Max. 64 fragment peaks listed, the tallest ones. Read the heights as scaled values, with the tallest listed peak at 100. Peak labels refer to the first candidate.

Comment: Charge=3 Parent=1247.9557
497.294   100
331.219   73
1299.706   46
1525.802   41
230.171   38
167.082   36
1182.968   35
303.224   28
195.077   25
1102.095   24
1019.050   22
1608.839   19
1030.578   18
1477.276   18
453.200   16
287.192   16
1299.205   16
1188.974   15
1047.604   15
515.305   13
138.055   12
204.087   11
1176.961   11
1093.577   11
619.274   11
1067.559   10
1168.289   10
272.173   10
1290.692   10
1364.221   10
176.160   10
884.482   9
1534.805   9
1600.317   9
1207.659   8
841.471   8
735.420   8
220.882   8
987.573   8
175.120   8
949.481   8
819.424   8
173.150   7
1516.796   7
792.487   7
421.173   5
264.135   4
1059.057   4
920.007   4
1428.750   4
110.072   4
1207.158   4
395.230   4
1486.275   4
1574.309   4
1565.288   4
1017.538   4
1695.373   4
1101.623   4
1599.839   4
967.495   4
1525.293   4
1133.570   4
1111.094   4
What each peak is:
- y1, 175.120
- y2, 272.173
- y7, 792.487
- y10, 1047.604
- y14^2+, 735.420
- y17^2+, 884.482
- y18^2+, 920.007
- y20^2+, 1019.050
- b1, 331.219
- b3, 515.305
- b7, 967.495
- y10-NH3, 1030.578
- y11-NH3, 1101.623
- y22-H3PO4^2+, 1102.095
- y24-H3PO4^2+, 1207.158
- y30-H3PO4^2+, 1565.288
- b3-H2O, 497.294
- b7-H2O, 949.481
- b9-H3PO4, 1133.570
- a1, 303.224
- internal PPEE, 453.200
- immonium H, 110.072
- cleaved tag, 230.171
- y24-H3PO4^2+ 13C, 1207.659
Matches:
1) (tmt)-TPSPPEEPS(ph)PLPS(ph)PTASPNHTLAPASPAPVRPR (0.80)
2) (tmt)-TPS(ph)PPEEPSPLPS(ph)PTASPNHTLAPASPAPVRPR (0.05)
3) other (0.15)
Positional isomers that this scan does not fully resolve.
Observed mass: 3740.845 Da

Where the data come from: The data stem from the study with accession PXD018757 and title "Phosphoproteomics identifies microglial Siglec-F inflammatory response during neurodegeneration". Biological source: Mus musculus. Conditions of this sample: method: TMT labelled, phosphopeptide enrichment, LC-MS/MS. Proteins were subjected to digestion with trypsin. Fragmentation mode: HCD.